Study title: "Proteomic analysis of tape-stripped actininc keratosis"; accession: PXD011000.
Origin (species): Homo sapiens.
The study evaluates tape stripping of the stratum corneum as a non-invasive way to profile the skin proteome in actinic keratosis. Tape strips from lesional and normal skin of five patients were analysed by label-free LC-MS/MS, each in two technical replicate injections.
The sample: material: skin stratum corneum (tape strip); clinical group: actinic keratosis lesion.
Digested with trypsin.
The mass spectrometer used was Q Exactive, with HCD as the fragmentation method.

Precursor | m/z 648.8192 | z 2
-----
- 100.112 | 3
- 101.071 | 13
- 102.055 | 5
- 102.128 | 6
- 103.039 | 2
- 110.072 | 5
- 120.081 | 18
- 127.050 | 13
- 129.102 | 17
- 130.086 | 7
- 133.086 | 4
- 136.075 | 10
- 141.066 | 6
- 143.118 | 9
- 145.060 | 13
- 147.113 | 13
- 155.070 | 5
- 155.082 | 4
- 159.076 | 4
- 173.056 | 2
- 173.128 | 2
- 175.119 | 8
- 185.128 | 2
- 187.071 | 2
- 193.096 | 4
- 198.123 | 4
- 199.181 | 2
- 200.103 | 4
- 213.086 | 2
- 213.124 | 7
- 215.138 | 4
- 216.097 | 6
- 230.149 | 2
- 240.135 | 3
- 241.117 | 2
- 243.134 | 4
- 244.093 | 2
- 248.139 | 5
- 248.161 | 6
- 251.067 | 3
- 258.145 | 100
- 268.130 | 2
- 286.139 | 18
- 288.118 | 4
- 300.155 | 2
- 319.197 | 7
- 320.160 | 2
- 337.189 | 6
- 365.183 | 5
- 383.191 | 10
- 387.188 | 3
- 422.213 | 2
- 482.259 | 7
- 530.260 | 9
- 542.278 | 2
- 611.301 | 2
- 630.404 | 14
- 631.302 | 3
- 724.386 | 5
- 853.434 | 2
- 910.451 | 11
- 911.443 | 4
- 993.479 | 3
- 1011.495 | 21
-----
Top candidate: (cam)-DLTGELEYATK
Confidence: moderate
Alternatives: D(cam)LTGELEYATK [very weak]
The doubt is over which residue is modified.
Species: Homo sapiens
Annotation, taking the likeliest candidate: y1 (147.113) | y2 (248.161) | y3 (319.197) | y4 (482.259) | y5 (611.301) | y6 (724.386) | y7 (853.434) | y8 (910.451) | y9 (1011.495) | b1 (173.056) | b2 (286.139) | b3 (387.188) | y1-H2O (129.102) | y1-NH3 (130.086) | y2-H2O (230.149) | y9-H2O (993.479) | b2-H2O (268.130) | a1 (145.060) | a2 (258.145) | int. TG-H2O (141.066) | int. TG (159.076) | int. GE (187.071) | int. LT (215.138) | int. EL (243.134) | int. TGE (288.118) | int. GEL (300.155) | E immonium (102.055) | Y immonium (136.075)